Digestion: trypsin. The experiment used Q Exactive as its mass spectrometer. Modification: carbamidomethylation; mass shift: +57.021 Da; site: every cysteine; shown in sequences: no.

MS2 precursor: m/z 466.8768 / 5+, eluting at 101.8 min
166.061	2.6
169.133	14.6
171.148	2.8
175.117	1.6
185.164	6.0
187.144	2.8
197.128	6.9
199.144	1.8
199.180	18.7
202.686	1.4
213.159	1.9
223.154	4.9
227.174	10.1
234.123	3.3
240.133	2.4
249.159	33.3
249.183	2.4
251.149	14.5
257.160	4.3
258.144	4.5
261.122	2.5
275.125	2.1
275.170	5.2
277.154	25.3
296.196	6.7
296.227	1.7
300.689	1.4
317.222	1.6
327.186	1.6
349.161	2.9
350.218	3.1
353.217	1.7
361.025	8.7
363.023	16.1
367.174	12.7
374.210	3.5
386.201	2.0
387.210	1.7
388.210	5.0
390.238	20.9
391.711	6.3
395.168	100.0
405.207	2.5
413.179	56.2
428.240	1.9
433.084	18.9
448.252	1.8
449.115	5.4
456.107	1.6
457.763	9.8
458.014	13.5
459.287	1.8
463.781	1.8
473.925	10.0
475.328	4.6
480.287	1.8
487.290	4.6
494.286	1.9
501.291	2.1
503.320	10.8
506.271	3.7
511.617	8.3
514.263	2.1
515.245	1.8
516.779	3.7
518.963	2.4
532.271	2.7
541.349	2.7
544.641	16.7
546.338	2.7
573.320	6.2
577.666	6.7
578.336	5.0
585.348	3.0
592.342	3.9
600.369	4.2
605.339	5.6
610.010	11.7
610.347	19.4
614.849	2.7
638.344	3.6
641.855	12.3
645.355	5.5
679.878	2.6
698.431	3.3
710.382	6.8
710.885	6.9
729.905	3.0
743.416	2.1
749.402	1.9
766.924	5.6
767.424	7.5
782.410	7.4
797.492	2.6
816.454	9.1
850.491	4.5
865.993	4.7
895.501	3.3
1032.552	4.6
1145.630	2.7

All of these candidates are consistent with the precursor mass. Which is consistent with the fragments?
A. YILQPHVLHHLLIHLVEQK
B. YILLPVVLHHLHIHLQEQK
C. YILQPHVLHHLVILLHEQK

B. The counts of b and y ions that match are 3 for A, 26 for B and 3 for C.

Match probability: 99%
Labelled peaks:
| m/z | ion |
|---|---|
| 249.159 | a2 |
| 257.160 | y2-H2O |
| 258.144 | y2-NH3 |
| 275.170 | y2 |
| 277.154 | b2 |
| 296.196 | int PVV |
| 350.218 | int VLH |
| 386.201 | y3-H2O |
| 388.210 | int LHH |
| 390.238 | b3 |
| 391.711 | y6²⁺ |
| 428.240 | y10³⁺ |
| 448.252 | y7²⁺ |
| 473.925 | y11³⁺ |
| 475.328 | a4 |
| 501.291 | int LHHL |
| 503.320 | b4 |
| 511.617 | y12³⁺ |
| 514.263 | y4-H2O |
| 515.245 | y4-NH3 |
| 516.779 | y8²⁺ |
| 532.271 | y4 |
| 544.641 | y13³⁺ |
| 546.338 | int PVVLH |
| 573.320 | y9²⁺ |
| 577.666 | y14³⁺ |
| 600.369 | b5 |
| 610.010 | y15³⁺ |
| 610.347 | y15³⁺ iso1 |
| 641.855 | y10²⁺ |
| 645.355 | y5 |
| 710.382 | y11²⁺ |
| 710.885 | y11²⁺ iso1 |
| 766.924 | y12²⁺ |
| 767.424 | y12²⁺ iso1 |
| 782.410 | y6 |
| 816.454 | y13²⁺ |
| 865.993 | y14²⁺ |
| 895.501 | y7 |
| 1032.552 | y8 |
| 1145.630 | y9 |